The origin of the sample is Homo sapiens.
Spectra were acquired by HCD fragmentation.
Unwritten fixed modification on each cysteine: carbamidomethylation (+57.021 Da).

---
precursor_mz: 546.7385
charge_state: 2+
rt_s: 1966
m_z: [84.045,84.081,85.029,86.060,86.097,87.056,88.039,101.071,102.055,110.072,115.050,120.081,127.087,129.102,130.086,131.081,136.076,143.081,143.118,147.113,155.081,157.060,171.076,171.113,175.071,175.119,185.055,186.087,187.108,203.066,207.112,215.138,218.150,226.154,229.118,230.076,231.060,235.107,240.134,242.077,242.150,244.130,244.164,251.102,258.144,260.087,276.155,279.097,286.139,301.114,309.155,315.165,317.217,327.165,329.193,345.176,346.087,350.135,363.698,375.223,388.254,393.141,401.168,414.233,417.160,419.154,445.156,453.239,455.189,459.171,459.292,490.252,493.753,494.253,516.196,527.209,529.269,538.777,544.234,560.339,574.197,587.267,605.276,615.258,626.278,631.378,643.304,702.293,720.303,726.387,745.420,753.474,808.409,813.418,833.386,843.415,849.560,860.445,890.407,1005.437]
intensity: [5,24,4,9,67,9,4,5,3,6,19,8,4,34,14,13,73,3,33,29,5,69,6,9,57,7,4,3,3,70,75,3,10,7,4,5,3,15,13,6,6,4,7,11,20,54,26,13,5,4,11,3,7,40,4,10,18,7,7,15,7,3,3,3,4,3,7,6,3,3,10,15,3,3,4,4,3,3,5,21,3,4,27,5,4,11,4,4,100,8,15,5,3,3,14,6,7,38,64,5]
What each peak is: immonium E-H2O 84.045 | immonium K-NH3 84.081 | immonium L/I 86.097 | immonium D 88.039 | immonium E 102.055 | y1-H2O 129.102 | y1-NH3 130.086 | int GL-CO 143.118 | y1 147.113 | int GL 171.113 | a2 175.071 | b2-H2O 185.055 | b2 203.066 | int LD 229.118 | int DD 231.060 | b3-H2O 242.077 | y2-H2O 258.144 | b3 260.087 | y2 276.155 | int DGL 286.139 | int DDD 346.087 | y3 375.223 | int DGLD 401.168 | int DDDV 445.156 | int LDDD 459.171 | y4 490.252 | y5-H2O 587.267 | y5 605.276 | y6-H2O 702.293 | y6 720.303 | y7 833.386 | y8 890.407 | y9 1005.437
ID: SDGLDDDVEK (confident, 99%)
Backbone bonds with an ion: 9 of 9; Source protein: Collagen alpha-6(VI) chain (COL6A6, A6NMZ7); Neutral mass: 1091.462 Da